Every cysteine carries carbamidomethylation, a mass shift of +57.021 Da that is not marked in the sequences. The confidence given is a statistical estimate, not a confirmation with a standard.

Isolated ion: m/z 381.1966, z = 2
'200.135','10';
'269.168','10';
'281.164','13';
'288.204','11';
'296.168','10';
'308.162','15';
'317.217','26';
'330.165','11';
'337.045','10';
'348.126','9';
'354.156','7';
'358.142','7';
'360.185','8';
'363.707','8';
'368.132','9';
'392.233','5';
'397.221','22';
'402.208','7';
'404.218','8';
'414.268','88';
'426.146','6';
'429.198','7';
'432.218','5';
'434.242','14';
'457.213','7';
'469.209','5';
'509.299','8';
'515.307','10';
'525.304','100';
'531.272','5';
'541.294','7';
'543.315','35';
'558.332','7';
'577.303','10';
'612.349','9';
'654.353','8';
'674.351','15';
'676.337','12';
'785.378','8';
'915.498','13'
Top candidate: SMEPVAK [secure, 99%]
Calculated mass: 760.3789 Da
Mass error: -0.4 ppm
Intensity explained: 49%
Taxon: Flavobacterium johnsoniae
Order taken from the database: V5-K7
Interpreted peaks:
317.217	y3
348.126	b3
358.142	int. MEP
414.268	y4
457.213	int. MEPV
525.304	y5-H2O
543.315	y5
674.351	y6

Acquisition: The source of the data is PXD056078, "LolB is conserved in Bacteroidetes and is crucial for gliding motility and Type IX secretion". This sample is of Flavobacterium johnsoniae origin. Protein digestion was performed with trypsin. Run on timsTOF Pro.